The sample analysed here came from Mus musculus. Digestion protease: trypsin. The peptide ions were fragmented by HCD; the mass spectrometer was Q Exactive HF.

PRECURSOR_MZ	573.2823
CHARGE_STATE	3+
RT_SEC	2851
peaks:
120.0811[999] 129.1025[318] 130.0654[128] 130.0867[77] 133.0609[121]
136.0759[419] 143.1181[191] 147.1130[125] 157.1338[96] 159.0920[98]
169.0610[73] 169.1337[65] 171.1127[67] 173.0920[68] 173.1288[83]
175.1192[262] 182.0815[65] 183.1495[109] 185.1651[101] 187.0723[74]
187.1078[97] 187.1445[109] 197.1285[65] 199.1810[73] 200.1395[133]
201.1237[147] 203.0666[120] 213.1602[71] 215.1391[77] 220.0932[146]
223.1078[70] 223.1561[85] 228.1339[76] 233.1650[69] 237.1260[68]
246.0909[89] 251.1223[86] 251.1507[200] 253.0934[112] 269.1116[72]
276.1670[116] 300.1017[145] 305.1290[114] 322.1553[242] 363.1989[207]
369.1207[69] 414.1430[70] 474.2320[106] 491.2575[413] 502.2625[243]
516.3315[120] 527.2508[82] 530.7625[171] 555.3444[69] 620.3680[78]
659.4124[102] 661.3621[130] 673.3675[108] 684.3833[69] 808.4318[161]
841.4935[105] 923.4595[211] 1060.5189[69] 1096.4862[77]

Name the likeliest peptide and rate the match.
EGMNILHDFGIQSTR
Match probability: 99%

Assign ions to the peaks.
120.0811: imm F | 169.0610: b_2-H2O | 175.1192: y_1 | 187.0723: b_2 | 237.1260: y_4-H2O²⁺ | 276.1670: y_2 | 300.1017: b_3-H2O | 363.1989: y_3 | 414.1430: b_4-H2O | 474.2320: y_4-NH3 | 491.2575: y_4 | 530.7625: y_9²⁺ | 661.3621: y_6 | 808.4318: y_7 | 923.4595: y_8 | 1060.5189: y_9 | 1096.4862: b_10-H2O